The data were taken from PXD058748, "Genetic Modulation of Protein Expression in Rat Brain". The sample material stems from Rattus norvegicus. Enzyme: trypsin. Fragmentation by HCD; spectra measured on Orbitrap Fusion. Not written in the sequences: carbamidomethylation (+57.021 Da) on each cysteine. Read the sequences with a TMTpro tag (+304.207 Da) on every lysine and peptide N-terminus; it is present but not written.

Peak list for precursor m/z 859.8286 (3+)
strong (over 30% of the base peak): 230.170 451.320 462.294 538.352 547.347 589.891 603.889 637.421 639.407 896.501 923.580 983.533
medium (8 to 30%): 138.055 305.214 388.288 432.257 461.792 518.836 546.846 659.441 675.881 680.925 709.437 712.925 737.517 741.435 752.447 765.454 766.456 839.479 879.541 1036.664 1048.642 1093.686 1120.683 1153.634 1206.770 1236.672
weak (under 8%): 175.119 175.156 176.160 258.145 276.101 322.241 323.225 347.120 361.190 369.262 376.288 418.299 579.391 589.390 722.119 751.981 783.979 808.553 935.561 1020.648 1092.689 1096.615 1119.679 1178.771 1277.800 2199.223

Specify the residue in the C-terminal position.
K (lysine).

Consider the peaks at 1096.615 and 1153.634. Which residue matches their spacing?
The observed gap, 57.019, agrees with the residue mass of glycine (G), 57.021.

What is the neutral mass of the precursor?
Subtract 1.00728 from the m/z and multiply the result by 3: 2576.464 Da.

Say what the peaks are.
y1 +K (451.32), y2 +S (538.35), y3 +V (637.42), y4 +D (752.45), y5 +S (839.48), y6 +G (896.50), y7 +S (983.53), y8 +I (1096.62), y9 +G (1153.63), b1 +K (737.52), b1 2+ (369.26), b2 +A (808.55), b3 +D (923.58), b3 2+ (462.29), b4 +I (1036.66), b4 2+ (518.84), b5 +G (1093.69), b5 2+ (547.35), b6 +I (1206.77), b6 2+ (603.89), b7 +A (1277.80), b7 2+ (639.41), b8 2+ +M[Oxidation] (712.93), b9 2+ +G (741.44), y10-CH4SO (1236.67), a6 (1178.77), int(GIS) (258.15), int(AM[Oxidation]G) (276.10), int(SGSD) (347.12), intact tag (305.21)

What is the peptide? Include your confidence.
KADIGIAM[Oxidation]GISGSDVSK (99%)

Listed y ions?
y1, y2, y3, y4, y5, y6, y7, y8 and y9.

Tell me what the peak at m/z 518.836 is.
mz=518.836; ion=b4 2+; description=the first 4 residues (KADI), charge 2+

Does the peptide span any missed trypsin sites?
The peptide has 1, after K1.